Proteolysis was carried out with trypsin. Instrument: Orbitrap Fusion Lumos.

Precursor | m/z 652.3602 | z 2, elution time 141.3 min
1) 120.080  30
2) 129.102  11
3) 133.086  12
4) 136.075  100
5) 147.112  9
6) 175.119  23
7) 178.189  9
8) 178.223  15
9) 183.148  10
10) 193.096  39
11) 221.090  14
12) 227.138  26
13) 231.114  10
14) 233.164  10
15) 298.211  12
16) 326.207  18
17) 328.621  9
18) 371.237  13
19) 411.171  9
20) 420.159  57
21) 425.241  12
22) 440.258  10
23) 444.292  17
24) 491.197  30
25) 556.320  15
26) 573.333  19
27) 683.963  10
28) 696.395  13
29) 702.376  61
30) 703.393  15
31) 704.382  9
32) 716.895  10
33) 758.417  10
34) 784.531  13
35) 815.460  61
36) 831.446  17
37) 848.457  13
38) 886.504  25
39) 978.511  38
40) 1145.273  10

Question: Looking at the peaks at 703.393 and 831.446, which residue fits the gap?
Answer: The spacing comes out at 128.053. That corresponds to glutamine (Q), residue mass 128.059.

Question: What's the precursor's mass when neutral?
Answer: It comes to 1302.706 Da, via (m/z − 1.00728) × 2.

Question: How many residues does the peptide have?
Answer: A total of 11 residues.

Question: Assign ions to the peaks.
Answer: 175.119 = y1+ +R, 371.237 = y3+ +PV, 556.320 = y5+ +GQ, 703.393 = y6+ +F, 831.446 = y7+ +Q, 978.511 = y8+ +F, 227.138 = b2+ +(ac)-AL, 326.207 = b3+ +V, 298.211 = a3+, 120.080 = imm. F

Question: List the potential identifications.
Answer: (ac)-ALVFQFGQPVR
Assignment confidence: 99%
Not ruled out: none

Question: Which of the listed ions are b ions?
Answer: b2 and b3.

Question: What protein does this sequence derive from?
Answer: Trafficking kinesin-binding protein 1 (TRAK1, Q9UPV9), residues 2 to 12.

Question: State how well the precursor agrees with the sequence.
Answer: By calculation the m/z is 652.3615, which means an error of -2.0 ppm.

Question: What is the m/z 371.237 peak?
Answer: The ion y3+ gives the peak at m/z 371.237; it corresponds to the last 3 residues (PVR), charge 1+.